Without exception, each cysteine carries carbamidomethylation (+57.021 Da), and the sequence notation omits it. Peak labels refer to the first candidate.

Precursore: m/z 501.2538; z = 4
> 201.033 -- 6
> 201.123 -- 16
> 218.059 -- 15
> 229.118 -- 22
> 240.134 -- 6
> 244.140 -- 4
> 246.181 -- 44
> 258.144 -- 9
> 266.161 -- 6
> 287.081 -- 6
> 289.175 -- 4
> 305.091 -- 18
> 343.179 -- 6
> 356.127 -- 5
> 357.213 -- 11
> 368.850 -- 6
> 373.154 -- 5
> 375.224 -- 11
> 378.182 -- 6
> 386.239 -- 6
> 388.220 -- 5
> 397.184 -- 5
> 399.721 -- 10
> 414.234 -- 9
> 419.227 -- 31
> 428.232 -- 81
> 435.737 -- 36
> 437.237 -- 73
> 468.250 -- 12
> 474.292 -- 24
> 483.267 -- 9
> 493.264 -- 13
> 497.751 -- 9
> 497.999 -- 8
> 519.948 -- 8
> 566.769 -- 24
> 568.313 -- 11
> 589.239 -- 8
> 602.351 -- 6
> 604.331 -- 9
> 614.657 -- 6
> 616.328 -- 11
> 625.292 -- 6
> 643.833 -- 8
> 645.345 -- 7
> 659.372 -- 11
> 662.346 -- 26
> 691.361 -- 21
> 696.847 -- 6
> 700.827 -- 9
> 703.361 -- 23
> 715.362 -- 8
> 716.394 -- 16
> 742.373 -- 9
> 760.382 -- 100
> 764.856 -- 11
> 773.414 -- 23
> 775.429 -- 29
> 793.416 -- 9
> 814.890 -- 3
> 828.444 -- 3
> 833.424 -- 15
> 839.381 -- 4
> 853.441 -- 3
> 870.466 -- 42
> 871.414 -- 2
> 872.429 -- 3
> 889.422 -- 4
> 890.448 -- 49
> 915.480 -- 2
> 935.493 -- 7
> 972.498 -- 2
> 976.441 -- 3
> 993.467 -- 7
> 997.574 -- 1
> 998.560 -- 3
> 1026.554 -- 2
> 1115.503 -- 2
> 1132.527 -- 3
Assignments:
246.181 y2+
375.224 y3+
474.292 y4+
602.351 y5+
659.372 y6+
716.394 y7+
773.414 y8+
870.466 y9+
435.737 y9++
1026.554 y10+
614.657 y18+++
218.059 b2+
305.091 b3+
589.239 b6+
839.381 b8+
976.441 b9+
1132.527 b10+
566.769 b10++
378.182 b10+++
700.827 b14++
764.856 b15++
357.213 y3-H2O+
853.441 y9-NH3+
287.081 b3-H2O+
1115.503 b10-NH3+
240.134 internal GSL-H2O
258.144 internal GSL
397.184 internal PGGGQ
Possible identities:
  CGSLGNIHHK(+27.99)PGGGQVEVK | 85%
Modifications: formylation on K10
Precursor mass error: +0.5 ppm
Intensity explained: 33%
Cleavages seen: 14 of 18
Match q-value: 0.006
Organism: Homo sapiens
Neutral mass: 2000.986 Da
Residues the ladder does not order: L4-N6, I7-H8, V18-K19

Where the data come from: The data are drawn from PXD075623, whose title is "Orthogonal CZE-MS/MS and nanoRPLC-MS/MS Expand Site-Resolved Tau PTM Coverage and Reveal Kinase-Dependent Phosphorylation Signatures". Sampled organism(s): Homo sapiens. Digested with trypsin. Which instrument and fragmentation? Orbitrap Exploris 480 and HCD.